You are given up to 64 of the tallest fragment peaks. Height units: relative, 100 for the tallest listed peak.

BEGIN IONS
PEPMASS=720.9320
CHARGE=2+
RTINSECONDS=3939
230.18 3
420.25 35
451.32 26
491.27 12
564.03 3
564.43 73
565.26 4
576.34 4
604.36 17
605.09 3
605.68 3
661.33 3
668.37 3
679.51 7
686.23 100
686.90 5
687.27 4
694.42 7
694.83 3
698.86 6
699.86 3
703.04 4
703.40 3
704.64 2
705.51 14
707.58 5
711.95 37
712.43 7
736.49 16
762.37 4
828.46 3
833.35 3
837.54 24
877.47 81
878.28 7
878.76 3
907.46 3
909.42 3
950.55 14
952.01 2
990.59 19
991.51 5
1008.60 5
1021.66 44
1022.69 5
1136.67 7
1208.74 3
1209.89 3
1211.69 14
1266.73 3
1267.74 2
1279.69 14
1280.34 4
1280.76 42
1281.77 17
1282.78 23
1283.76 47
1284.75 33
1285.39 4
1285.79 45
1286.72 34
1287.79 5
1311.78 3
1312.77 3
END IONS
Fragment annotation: 451.32 -> y1 +K[TMTpro] | 564.43 -> y2 +L | 679.51 -> y3 +D | 736.49 -> y4 +G | 837.54 -> y5 +T | 950.55 -> y6 +L | 1021.66 -> y7 +A | 420.25 -> b1 +[TMTpro]-D | 491.27 -> b2 +A | 604.36 -> b3 +L | 705.51 -> b4 +T | 762.37 -> b5 +G | 877.47 -> b6 +D | 990.59 -> b7 +L | 576.34 -> a3 | 711.95 -> prec-H2O²⁺ | 565.26 -> y2 M+1 | 878.28 -> b6 M+1 | 991.51 -> b7 M+1 | 1022.69 -> y7 M+1
Leading candidate: [TMTpro]-DALTGDLK[TMTpro] [high]
Mods: a TMTpro tag on the N-terminus and a TMTpro tag on K8
Formula: C51[13C]14H111N11[15N]4O20
Monoisotopic mass: 1439.8481 Da
Mass error: +0.9 ppm
Backbone bonds with an ion: 7 of 7
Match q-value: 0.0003
Protein match: 2-oxoglutarate oxidoreductase, beta subunit (KY5_4743c, A0A291QDI2)
Order not fixed by the main ion series: none

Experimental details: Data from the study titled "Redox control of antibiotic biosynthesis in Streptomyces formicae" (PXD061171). Taxon: Streptomyces formicae. Conditions of this sample: material: whole-cell biomass; medium: SFM agar; time: 5 days growth. Proteins were digested with trypsin. Data were collected with CID fragmentation on Orbitrap Eclipse. Fragments were measured at unit resolution, so match them within 0.5 m/z.